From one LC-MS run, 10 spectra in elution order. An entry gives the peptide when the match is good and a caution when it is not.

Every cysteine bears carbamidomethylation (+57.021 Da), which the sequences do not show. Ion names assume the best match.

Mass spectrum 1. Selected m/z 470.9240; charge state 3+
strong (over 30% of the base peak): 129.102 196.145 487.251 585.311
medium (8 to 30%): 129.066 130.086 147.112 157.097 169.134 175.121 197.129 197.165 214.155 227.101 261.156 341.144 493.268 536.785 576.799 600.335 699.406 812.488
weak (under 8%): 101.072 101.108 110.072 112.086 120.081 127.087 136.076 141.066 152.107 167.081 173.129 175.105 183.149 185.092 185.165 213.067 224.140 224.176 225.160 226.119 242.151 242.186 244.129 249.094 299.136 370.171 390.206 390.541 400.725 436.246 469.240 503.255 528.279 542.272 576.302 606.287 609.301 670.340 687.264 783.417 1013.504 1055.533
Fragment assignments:
- 585.311: y10++
- 536.785: y9++
- 214.155: a2
- 175.121: y1
- 576.799: y10-NH3++
- 493.268: y8++
- 390.541: y10+++
- 783.417: y6-NH3
- 670.340: y5-NH3
- 1055.533: y9-NH3
- 436.246: y7++
- 400.725: y6++
- 224.140: b2-H2O
- 112.086: imm. R-NH3
- 576.302: y10-H2O++
- 370.171: int PSNA
- 101.072: a1
- 299.136: int PSN
- 242.151: b2
Peptide candidates:
1) QLPSNALNQNRR (98%)
Mods: none
Matched intensity: 30%
Bond coverage: 6 of 11
Neutral mass: 1409.750 Da
Residues whose order the peaks leave open: Q1-L2, L7-R11

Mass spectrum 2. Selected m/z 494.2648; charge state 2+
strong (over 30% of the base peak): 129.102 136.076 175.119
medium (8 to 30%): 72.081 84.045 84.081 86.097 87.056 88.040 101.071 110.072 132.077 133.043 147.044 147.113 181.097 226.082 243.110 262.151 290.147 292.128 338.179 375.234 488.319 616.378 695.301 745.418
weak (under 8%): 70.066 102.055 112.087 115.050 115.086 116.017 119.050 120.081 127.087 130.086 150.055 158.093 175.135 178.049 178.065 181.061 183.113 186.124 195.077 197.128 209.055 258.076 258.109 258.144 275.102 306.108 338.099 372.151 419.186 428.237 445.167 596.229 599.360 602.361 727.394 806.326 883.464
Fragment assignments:
- 175.119: y1
- 86.097: imm. L/I
- 745.418: y6
- 375.234: y3
- 616.378: y5
- 84.045: imm. E-H2O
- 488.319: y4
- 87.056: a1
- 262.151: y2
- 101.071: imm. Q
- 226.082: b2-NH3
- 243.110: b2
- 158.093: y1-NH3
- 428.237: y7-H2O++
- 102.055: imm. E
- 112.087: imm. R-NH3
- 372.151: b3
Peptide candidates:
1) NQEQILSR (95%)
Mods: none
Matched intensity: 32%
Bond coverage: 6 of 7
Neutral mass: 986.515 Da
Residues whose order the peaks leave open: N1-Q2

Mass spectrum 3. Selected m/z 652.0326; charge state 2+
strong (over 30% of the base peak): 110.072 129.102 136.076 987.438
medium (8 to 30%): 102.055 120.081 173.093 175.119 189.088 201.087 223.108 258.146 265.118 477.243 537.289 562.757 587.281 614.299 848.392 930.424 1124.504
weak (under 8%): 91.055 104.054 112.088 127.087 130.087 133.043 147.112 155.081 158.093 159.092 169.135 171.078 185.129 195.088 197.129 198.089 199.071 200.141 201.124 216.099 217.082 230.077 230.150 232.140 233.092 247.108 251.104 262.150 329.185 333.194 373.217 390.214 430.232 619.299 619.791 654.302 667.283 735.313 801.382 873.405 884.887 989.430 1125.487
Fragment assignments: nothing assigned
Peptide candidates: no reliable match
Neutral mass: 1302.051 Da

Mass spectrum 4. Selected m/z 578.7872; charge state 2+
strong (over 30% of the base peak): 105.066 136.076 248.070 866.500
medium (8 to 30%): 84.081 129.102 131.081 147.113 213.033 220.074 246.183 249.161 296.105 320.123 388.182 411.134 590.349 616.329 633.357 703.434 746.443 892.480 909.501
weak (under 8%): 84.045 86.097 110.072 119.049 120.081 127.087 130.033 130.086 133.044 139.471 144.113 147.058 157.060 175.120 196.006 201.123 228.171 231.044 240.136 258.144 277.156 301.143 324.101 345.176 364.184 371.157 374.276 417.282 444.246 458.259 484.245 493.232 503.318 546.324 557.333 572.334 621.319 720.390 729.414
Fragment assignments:
- 248.070: b2
- 136.076: imm. Y
- 633.357: y6
- 129.102: y1-H2O
- 220.074: a2
- 746.443: y7
- 909.501: y8
- 147.113: y1
- 892.480: y8-NH3
- 411.134: b3
- 84.081: imm. K-NH3
- 616.329: y6-NH3
- 729.414: y7-NH3
- 130.086: y1-NH3
- 86.097: imm. L/I
- 133.044: a1
- 84.045: imm. Q-NH3
- 364.184: int SYI
Peptide candidates:
1) CSYILAQSSK (60%)
2) other (40%)
Neutral mass: 1155.560 Da

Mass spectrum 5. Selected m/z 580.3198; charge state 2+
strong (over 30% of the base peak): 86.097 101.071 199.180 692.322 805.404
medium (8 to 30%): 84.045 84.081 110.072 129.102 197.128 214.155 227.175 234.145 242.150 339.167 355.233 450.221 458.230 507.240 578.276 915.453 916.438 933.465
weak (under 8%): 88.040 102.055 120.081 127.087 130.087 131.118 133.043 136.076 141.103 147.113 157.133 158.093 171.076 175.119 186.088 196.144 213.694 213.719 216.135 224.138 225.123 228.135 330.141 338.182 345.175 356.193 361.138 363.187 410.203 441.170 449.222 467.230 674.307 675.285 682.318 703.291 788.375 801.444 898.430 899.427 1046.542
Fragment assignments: nothing assigned
Peptide candidates: unidentified
Neutral mass: 1158.625 Da

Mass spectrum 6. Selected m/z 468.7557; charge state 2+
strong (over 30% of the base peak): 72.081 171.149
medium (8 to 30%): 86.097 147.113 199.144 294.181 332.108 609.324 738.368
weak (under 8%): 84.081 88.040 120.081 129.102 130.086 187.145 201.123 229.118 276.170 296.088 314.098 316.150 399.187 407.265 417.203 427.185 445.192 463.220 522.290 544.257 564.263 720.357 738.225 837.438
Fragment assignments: nothing assigned
Peptide candidates: unidentified
Neutral mass: 935.497 Da

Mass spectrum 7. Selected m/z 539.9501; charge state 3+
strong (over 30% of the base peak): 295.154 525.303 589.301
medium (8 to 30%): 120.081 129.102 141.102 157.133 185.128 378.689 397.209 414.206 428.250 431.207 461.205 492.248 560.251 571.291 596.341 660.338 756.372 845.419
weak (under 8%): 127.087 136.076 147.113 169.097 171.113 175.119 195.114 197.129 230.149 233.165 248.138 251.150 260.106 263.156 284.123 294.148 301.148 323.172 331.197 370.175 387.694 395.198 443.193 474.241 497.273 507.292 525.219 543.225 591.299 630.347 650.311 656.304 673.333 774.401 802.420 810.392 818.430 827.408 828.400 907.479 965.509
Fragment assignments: nothing assigned
Peptide candidates: not identified
Neutral mass: 1616.828 Da

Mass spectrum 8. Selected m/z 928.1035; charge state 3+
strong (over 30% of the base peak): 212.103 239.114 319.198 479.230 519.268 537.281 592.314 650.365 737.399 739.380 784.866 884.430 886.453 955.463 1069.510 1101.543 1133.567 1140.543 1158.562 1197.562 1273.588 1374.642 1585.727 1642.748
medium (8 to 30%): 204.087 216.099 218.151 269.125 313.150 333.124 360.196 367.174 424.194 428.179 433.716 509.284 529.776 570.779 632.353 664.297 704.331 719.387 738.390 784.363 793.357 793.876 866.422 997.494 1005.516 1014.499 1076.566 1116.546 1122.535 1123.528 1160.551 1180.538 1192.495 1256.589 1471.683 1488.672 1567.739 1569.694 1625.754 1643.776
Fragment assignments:
- 479.230: y4
- 1273.588: b25-H2O++
- 1158.562: y10
- 650.365: b7
- 886.453: y7
- 739.380: y6
- 592.314: y5
- 1197.562: b13
- 537.281: b6
- 1140.543: b12
- 212.103: int PN
- 239.114: b2
- 319.198: y3
- 784.866: y14-NH3++ iso1
- 1133.567: b13-CH4SO
- 955.463: b10
- 1069.510: b11
- 519.268: b6-H2O
- 1101.543: y9
- 884.430: b9
- 737.399: b8
- 218.151: y2
- 509.284: a6
- 1180.538: b13-NH3
- 269.125: int GPN
- 719.387: b8-H2O
- 360.196: b8-H2O++
- 313.150: int PNT
- 424.194: b5
- 632.353: b7-H2O
- 1005.516: b11-CH4SO
- 784.363: y14-NH3++
- 216.099: int NT
- 333.124: int M(+15.99)AN
- 367.174: b4
- 866.422: b9-H2O
- 433.716: b9-H2O++
- 570.779: b12++
- 997.494: y8-NH3
- 1123.528: b12-NH3
- 1567.739: y14-NH3
- 1122.535: b12-H2O
- 1014.499: y8
Peptide candidates:
1) HTGAGILSM(+15.99)ANAGPNTNGSQFFLCTAK via the M+1 peak (90%)
Mods: oxidation on M9
Matched intensity: 82%
Bond coverage: 20 of 26
Neutral mass: 2781.289 Da (M+1 peak)
Residues whose order the peaks leave open: H1-T2, G3-A4, P14-N17, A26-K27

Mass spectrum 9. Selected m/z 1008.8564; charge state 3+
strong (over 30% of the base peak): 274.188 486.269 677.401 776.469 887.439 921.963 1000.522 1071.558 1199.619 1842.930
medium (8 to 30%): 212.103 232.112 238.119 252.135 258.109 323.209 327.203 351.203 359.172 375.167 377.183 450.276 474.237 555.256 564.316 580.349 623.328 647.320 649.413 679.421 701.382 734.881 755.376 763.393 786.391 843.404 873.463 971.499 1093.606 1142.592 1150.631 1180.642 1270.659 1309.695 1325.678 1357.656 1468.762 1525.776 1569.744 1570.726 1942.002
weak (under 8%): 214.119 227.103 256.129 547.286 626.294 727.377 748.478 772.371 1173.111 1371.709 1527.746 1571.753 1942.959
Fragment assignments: nothing assigned
Peptide candidates: not identified
Neutral mass: 3023.547 Da
Several fragments fit a peptide of similar m/z: EAGFPPGVVNIVPGYGPTAGAAITYHPDVR/3 at m/z 1008.19, with b3 258.109, y2 274.188, y4 486.269, y5 623.328, b8 755.376, y6 786.391, y7 887.439, y8 1000.522, y9 1071.558, y10 1142.592, b12 1180.642, y11 1199.619, y12 1270.659, y13 1371.709, y14 1468.762, y15 1525.776

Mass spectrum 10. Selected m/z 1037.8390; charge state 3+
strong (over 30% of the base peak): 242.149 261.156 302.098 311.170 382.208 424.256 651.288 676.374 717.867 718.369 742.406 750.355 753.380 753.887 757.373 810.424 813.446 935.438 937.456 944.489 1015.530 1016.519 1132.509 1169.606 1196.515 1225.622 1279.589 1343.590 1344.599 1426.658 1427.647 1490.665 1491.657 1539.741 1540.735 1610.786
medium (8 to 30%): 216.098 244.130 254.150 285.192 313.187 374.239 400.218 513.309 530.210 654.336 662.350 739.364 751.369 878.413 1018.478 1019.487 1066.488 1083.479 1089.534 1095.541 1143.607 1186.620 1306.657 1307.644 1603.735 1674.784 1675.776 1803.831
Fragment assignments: nothing assigned
Peptide candidates: no peptide assigned
Neutral mass: 3110.495 Da

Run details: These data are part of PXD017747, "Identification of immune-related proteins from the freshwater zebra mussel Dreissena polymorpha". In terms of species, the sample is from Dreissena polymorpha. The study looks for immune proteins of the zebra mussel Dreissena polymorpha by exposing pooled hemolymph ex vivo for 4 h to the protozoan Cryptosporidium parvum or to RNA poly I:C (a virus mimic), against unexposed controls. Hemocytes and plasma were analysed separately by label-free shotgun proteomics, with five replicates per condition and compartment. Protein digestion was performed with trypsin. Mass spectrometer: Q Exactive HF.